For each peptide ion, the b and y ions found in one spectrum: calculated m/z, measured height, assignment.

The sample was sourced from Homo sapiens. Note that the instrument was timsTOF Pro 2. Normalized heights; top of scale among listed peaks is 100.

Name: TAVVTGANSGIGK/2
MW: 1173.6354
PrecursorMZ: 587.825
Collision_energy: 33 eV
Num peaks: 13
272.160 39 b_3
317.218 28 y_3
371.229 21 b_4
461.272 19 y_5
472.277 27 b_5
529.298 17 b_6
646.352 22 y_7
703.373 76 y_8
714.378 30 b_8
804.421 100 y_9
903.489 90 y_10
971.516 24 b_11
1002.558 38 y_11

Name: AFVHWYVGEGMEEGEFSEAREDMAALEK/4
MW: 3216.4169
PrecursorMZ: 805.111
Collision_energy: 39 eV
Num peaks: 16
389.239 90 y_3
455.240 79 b_4
573.772 59 b_10²⁺
639.292 40 b_11²⁺
675.322 73 y_12²⁺
703.814 45 b_12²⁺
804.383 83 b_6
841.888 100 y_15²⁺
903.451 53 b_7
906.409 61 y_16²⁺
960.473 37 b_8
970.931 48 y_17²⁺
1064.962 56 y_19²⁺
1089.515 36 b_9
1146.537 17 b_10
1157.994 63 y_21²⁺

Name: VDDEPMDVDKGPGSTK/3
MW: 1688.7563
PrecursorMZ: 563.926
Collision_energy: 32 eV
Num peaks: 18
248.160 22 y_2
444.743 55 y_9²⁺
489.267 27 y_5
546.288 29 y_6
556.225 49 b_5
567.777 36 y_11²⁺
616.303 100 y_12²⁺
674.383 26 y_7
680.824 35 y_13²⁺
687.265 20 b_6
738.338 49 y_14²⁺
789.410 22 y_8
795.851 35 y_15²⁺
802.292 17 b_7
888.479 34 y_9
1003.505 25 y_10
1134.546 20 y_11
1231.599 12 y_12

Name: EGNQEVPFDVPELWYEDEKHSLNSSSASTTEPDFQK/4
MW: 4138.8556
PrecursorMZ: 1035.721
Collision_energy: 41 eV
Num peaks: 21
422.240 43 y_3
429.173 43 b_4
558.215 57 b_5
634.320 57 y_5
657.284 100 b_6
763.362 31 y_6
864.410 43 y_7
918.424 53 y_17²⁺
965.457 81 y_8
1016.432 69 b_9
1052.490 16 y_9
1115.500 43 b_10
1123.527 38 y_10
1250.559 63 y_22²⁺
1321.606 39 b_22²⁺
1343.599 31 y_23²⁺
1384.623 62 y_13
1400.141 71 y_24²⁺
1454.680 39 b_13
1513.188 28 y_26²⁺
1544.694 56 b_27²⁺

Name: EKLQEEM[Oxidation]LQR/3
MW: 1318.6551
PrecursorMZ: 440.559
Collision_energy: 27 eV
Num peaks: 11
250.147 90 b_4²⁺
303.178 75 y_2
371.229 80 b_3
416.262 98 y_3
499.287 42 b_4
563.297 63 y_4
628.330 60 b_5
692.340 100 y_5
757.373 57 b_6
904.408 29 b_7
1062.525 19 y_8

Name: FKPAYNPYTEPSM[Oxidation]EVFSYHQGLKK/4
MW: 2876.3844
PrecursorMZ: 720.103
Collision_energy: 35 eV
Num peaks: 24
361.187 98 b_6²⁺
445.313 61 y_4
491.245 84 b_8²⁺
541.769 100 b_9²⁺
554.301 59 y_9²⁺
573.372 41 y_5
607.324 23 b_5
668.356 88 y_11²⁺
710.431 61 y_6
721.367 57 b_6
785.390 80 y_13²⁺
833.917 88 y_14²⁺
873.494 27 y_7
885.906 55 b_15²⁺
898.438 69 y_15²⁺
948.962 99 y_16²⁺
960.526 57 y_8
981.483 42 b_8
1079.020 53 y_18²⁺
1107.595 19 y_9
1136.041 49 y_19²⁺
1206.663 24 y_10
1211.573 49 b_10
1335.706 36 y_11

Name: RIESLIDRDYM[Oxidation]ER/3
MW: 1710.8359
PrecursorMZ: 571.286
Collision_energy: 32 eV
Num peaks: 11
443.198 66 y_6²⁺
549.799 59 b_9²⁺
599.351 55 b_5
614.260 32 y_4
657.311 59 y_10²⁺
712.435 39 b_6
721.833 68 y_11²⁺
729.287 7 y_5
769.369 100 b_12²⁺
778.375 96 y_12²⁺
827.462 46 b_7

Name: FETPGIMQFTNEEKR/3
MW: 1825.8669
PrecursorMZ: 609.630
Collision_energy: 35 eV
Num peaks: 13
277.118 82 b_2
303.214 66 y_2
591.782 85 y_9²⁺
645.324 79 b_6
675.342 33 y_5
676.835 100 y_11²⁺
725.361 70 y_12²⁺
775.885 19 y_13²⁺
776.390 61 y_6
923.458 60 y_7
1051.517 78 y_8
1182.557 60 y_9
1449.715 9 y_12

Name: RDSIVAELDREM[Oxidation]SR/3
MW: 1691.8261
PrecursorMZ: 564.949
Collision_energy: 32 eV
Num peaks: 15
347.669 44 y_5²⁺
359.167 36 b_3
461.724 100 y_7²⁺
472.251 45 b_4
538.229 26 y_4
571.320 38 b_5
611.298 43 y_10²⁺
642.357 23 b_6
711.356 34 y_12²⁺
759.865 54 b_13²⁺
768.870 30 y_13²⁺
771.400 24 b_7
809.357 31 y_6
884.484 4 b_8
999.511 22 b_9

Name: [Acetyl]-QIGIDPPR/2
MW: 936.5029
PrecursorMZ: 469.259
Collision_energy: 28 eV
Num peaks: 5
341.182 49 b_3
369.224 100 y_3
597.336 87 y_5
666.346 94 b_6
767.441 85 y_7

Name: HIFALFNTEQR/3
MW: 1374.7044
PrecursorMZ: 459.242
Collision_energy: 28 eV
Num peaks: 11
251.150 54 b_2
303.178 53 y_2
398.219 41 b_3
432.220 76 y_3
469.256 90 b_4
533.268 91 y_4
582.340 100 b_5
647.311 92 y_5
729.408 34 b_6
794.379 54 y_6
843.451 50 b_7

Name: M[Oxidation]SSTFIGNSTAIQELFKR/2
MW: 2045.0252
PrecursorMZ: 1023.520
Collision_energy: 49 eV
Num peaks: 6
450.282 60 y_3
692.409 100 y_5
1004.589 42 y_8
1192.668 30 y_10
1306.711 71 y_11
1363.733 39 y_12

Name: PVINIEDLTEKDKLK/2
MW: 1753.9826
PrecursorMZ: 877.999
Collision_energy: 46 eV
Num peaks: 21
310.213 83 b_3
388.292 89 y_3
424.255 100 b_4
503.319 74 y_4
537.340 60 b_5
631.414 43 y_5
666.382 49 b_6
760.456 31 y_6
781.409 96 b_7
861.504 89 y_7
894.493 57 b_8
974.588 52 y_8
995.541 59 b_9
1089.615 44 y_9
1124.583 45 b_10
1218.658 84 y_10
1252.678 43 b_11
1331.742 72 y_11
1367.705 24 b_12
1445.785 42 y_12
1558.869 41 y_13

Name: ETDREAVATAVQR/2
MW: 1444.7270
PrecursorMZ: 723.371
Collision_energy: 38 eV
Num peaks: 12
473.283 100 y_4
574.331 52 y_5
645.368 95 y_6
702.305 52 b_6
744.436 28 y_7
801.374 50 b_7
815.473 81 y_8
872.411 30 b_8
973.458 79 b_9
1044.496 53 b_10
1143.564 9 b_11
1271.623 58 b_12